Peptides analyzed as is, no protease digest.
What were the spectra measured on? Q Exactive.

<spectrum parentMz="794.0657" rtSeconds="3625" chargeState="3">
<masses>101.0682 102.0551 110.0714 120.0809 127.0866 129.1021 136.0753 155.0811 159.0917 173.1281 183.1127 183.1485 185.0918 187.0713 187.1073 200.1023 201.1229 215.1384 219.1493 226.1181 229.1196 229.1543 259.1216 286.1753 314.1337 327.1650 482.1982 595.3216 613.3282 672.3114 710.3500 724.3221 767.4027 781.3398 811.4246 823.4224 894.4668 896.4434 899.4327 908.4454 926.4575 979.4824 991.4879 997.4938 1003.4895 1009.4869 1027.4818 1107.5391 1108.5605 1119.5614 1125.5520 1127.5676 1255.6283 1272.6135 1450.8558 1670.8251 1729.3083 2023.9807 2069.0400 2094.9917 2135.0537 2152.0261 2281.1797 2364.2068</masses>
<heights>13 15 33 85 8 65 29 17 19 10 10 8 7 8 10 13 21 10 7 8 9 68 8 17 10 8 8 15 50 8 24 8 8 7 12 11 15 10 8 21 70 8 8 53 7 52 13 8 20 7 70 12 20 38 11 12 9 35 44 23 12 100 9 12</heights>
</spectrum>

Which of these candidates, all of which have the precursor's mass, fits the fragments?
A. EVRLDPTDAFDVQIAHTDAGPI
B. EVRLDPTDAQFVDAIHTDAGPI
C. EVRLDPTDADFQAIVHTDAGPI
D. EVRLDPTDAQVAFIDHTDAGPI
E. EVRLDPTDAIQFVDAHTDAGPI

Choice B, EVRLDPTDAQFVDAIHTDAGPI. Looking at matched b and y ions, we get 13 for A, 19 for B, 12 for C, 14 for D and 12 for E.

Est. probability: 0.99
Matched peaks:
- 229.15: y2 +PI
- 286.18: y3 +G
- 710.35: y7
- 823.42: y8 +I
- 894.47: y9 +A
- 1009.49: y10 +D
- 1108.56: y11 +V
- 1255.63: y12 +F
- 229.12: b2 +EV
- 613.33: b5 +RLD
- 811.42: b7 +PT
- 926.46: b8 +D
- 997.49: b9 +A
- 1125.55: b10 +Q
- 1272.61: b11 +F
- 1670.83: b15
- 2023.98: b18 +HTD
- 2094.99: b19 +A
- 2152.03: b20 +G
- 991.49: y10-H2O
- 2135.05: y20-NH3
- 595.32: b5-H2O
- 908.45: b8-H2O
- 979.48: b9-H2O
- 1107.54: b10-H2O
- 1003.49: b18-H2O++
- 102.06: a1
- 201.12: a2
- 127.09: internal GP-CO
- 155.08: internal GP
- 187.07: internal DA
- 200.10: internal AQ
- 226.12: internal AGP
- 314.13: internal DPT
- 110.07: Imm-H
- 120.08: Imm-F